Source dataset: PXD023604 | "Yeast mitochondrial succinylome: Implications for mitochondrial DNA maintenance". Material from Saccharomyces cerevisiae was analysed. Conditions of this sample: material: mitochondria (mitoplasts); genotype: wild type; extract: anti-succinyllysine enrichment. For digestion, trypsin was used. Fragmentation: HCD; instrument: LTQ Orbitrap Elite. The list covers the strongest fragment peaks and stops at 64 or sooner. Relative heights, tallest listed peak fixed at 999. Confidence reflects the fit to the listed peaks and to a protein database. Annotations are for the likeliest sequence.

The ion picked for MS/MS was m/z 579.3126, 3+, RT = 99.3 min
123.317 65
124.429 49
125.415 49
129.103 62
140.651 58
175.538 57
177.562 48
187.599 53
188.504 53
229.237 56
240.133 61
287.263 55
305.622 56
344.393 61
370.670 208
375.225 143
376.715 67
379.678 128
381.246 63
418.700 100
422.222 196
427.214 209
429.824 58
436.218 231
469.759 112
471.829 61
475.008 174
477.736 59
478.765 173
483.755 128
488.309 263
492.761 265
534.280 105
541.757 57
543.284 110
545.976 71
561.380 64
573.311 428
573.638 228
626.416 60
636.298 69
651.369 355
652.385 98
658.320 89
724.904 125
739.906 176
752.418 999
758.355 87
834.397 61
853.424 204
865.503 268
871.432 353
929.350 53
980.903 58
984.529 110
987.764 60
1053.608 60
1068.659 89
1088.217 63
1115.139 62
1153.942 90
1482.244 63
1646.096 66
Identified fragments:
375.225 → y2
488.309 → y3
651.369 → y4
752.418 → y5
376.715 → y5^2
865.503 → y6
739.906 → y11^2
758.355 → b6
379.678 → b6^2
871.432 → b7
436.218 → b7^2
984.529 → b8
492.761 → b8^2
543.284 → b9^2
129.103 → y1-18
240.133 → b2-18
370.670 → b6-18^2
853.424 → b7-18
427.214 → b7-18^2
483.755 → b8-18^2
534.280 → b9-18^2
573.311 → p-18^3
573.638 → p-17^3
Peptide call: EKDRNDLITYLK[Succinyl]K
Est. probability: 0.65
Competing matches: EKDRNDLITYLKK[Succinyl] (0.30)
The peaks do not settle the modification site.
Source protein: Cytochrome c isoform 1 (CYC1, P00044); Position in protein: 94-106; Neutral mass: 1734.916 Da